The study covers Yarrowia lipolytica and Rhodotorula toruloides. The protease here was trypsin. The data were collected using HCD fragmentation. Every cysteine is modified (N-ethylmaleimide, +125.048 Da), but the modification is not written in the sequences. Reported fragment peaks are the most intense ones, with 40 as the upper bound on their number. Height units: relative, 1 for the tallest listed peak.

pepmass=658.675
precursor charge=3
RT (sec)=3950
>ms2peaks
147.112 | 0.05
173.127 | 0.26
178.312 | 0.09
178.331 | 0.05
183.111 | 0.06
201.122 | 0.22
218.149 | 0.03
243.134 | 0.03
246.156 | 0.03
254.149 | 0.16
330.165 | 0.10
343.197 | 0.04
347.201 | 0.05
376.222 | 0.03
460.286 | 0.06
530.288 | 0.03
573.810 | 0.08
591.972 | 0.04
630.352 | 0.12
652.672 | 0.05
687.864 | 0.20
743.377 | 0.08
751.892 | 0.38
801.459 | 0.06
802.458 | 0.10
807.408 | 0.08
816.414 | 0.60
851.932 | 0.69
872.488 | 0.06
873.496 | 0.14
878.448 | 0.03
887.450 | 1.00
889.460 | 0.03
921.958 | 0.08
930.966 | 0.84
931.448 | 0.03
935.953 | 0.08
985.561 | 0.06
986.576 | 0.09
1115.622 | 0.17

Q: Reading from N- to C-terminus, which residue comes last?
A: Residue: lysine (K).

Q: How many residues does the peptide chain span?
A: Residues: 19.

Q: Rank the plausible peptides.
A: LSAAEQDLSAVRDELASAK (very high, 99%)

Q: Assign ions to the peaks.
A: y_1 +K 147.112, y_2 +A 218.149, y_4 +AS 376.222, y_8 889.460, y_10++ +AV 530.288, y_11++ +S 573.810, y_12++ +L 630.352, y_13++ +D 687.864, y_14++ +Q 751.892, y_15++ +E 816.414, y_16++ +A 851.932, y_17++ +A 887.450, y_17+++ 591.972, y_18++ +S 930.966, b_2 +LS 201.122, b_4 +AA 343.197, y_15-H2O++ 807.408, y_17-H2O++ 878.448, y_18-H2O++ 921.958, b_2-H2O 183.111, b_3-H2O 254.149, a_2 173.127, prec-H2O+++ 652.672, internal EL 243.134